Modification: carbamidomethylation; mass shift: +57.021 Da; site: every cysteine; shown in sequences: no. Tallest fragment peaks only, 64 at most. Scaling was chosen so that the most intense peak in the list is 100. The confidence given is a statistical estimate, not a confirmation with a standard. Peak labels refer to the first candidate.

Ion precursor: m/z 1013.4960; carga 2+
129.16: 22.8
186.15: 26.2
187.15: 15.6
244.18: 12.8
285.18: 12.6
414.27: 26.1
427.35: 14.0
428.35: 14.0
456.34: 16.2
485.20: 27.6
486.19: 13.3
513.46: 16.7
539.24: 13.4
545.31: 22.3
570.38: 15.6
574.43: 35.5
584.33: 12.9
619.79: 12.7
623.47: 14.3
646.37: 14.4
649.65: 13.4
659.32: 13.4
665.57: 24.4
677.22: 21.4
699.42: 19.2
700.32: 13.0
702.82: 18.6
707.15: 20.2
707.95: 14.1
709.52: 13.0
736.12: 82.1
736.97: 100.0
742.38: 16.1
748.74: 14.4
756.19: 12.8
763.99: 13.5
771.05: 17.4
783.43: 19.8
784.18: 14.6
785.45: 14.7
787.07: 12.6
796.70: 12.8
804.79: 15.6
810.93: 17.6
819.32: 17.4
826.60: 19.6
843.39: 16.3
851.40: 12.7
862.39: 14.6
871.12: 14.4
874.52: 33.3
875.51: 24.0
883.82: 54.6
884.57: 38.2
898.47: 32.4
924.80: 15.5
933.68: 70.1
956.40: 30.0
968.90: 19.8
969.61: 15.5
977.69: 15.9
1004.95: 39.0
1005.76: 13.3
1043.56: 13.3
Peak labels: 574.43: y6; 871.12: y17++; 456.34: b5; 513.46: b6; 898.47: b9; 883.82: b17++; 933.68: b18++; 485.20: a6; 1004.95: precursor-H2O++
Best hit: DVAGLGDRNPNEDVGKEVAA - confident, 99%
Modified residues: none
Calculated monoisotopic mass: 2024.9763 Da
Matched intensity: 22%
Protein match: 2Fe-2S iron-sulfur cluster-binding protein (N4G62_02780, A0ABU5LLY9)
Position in protein: 159-178

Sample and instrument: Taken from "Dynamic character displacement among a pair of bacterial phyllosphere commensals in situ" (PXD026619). Species listed for the study: Rhizobium sp. Leaf68 and Sphingomonas sp. Leaf257. Proteolysis: trypsin. MS/MS on Orbitrap Fusion, fragmentation by HCD. Fragment m/z values are accurate only to about 0.5.